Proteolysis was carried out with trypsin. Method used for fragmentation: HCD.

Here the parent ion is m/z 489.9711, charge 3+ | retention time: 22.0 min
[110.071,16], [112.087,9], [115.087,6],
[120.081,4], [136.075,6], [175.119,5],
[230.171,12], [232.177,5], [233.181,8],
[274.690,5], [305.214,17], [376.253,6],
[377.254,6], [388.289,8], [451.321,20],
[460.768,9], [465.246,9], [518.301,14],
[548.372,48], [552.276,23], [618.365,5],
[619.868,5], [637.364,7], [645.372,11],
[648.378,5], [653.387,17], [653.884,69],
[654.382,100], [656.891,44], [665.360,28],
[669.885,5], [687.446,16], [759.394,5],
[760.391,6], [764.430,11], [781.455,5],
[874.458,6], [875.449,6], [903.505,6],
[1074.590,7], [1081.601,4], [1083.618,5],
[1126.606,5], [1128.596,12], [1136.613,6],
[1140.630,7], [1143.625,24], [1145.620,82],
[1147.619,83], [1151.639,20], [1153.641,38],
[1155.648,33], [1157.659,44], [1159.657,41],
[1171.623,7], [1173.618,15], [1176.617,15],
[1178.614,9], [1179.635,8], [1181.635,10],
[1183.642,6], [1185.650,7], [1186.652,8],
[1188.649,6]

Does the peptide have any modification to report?
Yes, as follows: a TMTpro tag on the N-terminus, carbamidomethylation on C1 and a TMTpro tag on K7.

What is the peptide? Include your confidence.
1. [TMTpro]-C[Carbamidomethyl]SLVRPK[TMTpro], probability 99%

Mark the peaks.
imm. R-NH3 at 112.087, y2(2+) at 274.690, intact tag at 305.214, y1 at 451.321, b5(2+) at 460.768, b1 at 465.246, y2 at 548.372, b2 at 552.276, a3 at 637.364, b3 at 665.360, y3-NH3 at 687.446, b4 at 764.430, b5-NH3 at 903.505

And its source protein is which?
DNA replication licensing factor MCM3 (MCM3, P25205), residues 134 to 140.

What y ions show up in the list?
y1 and y2.

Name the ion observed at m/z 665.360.
The peak at m/z 665.360 belongs to b3, i.e. the first 3 residues (CSL), charge 1+.